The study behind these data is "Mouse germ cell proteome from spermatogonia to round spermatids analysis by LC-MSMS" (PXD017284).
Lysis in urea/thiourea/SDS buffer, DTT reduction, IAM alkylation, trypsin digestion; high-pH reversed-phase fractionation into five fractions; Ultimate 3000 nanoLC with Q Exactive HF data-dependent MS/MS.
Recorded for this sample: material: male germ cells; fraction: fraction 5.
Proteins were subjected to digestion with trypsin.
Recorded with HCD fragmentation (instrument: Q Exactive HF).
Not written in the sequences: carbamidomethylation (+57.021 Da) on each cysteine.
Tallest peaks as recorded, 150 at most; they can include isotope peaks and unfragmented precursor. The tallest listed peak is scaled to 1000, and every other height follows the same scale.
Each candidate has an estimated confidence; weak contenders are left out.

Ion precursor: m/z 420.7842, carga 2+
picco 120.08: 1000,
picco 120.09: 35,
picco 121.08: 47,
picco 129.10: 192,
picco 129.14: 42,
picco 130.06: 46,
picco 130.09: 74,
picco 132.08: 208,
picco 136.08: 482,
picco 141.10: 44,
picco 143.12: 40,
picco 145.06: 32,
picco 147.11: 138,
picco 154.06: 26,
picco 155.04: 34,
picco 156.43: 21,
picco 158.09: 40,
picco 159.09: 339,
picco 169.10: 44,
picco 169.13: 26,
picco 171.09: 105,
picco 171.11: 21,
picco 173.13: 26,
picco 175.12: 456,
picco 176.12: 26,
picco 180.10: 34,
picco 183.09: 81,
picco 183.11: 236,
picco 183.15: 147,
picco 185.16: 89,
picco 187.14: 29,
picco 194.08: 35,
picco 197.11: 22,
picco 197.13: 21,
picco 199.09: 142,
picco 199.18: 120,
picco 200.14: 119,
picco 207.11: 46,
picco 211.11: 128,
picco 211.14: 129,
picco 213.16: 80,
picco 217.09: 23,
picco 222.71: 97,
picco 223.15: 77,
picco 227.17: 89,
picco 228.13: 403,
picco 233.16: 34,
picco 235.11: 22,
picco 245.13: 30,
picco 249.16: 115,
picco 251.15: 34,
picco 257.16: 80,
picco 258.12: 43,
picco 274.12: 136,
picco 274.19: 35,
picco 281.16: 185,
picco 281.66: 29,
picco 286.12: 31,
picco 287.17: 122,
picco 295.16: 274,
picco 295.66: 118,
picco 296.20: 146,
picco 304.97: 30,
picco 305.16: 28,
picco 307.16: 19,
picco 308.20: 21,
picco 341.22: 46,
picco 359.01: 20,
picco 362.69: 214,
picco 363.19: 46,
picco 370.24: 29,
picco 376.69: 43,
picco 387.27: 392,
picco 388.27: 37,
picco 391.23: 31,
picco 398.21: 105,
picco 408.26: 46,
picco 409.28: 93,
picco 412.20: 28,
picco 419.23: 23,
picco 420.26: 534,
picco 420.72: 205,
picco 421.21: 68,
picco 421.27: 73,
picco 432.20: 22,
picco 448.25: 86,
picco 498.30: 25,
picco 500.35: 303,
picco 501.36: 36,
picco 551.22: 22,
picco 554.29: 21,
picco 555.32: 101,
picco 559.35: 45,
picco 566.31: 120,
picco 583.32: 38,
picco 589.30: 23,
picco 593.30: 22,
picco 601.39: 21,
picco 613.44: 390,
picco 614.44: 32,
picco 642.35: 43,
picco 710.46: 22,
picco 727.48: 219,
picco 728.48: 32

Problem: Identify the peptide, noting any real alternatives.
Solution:
1) LNLILVR (confidence 0.99)

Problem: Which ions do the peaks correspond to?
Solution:
175.12 y1+ +R
274.19 y2+ +V
387.27 y3+ +L
500.35 y4+ +I
613.44 y5+ +L
727.48 y6+ +N
228.13 b2+ +LN
341.22 b3+ +L
158.09 y1-NH3+
257.16 y2-NH3+
370.24 y3-NH3+
710.46 y6-NH3+
211.11 b2-NH3+
200.14 a2+
176.12 y1+ 13C
388.27 y3+ 13C
501.36 y4+ 13C
614.44 y5+ 13C

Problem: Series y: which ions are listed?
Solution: y1, y2, y3, y4, y5 and y6.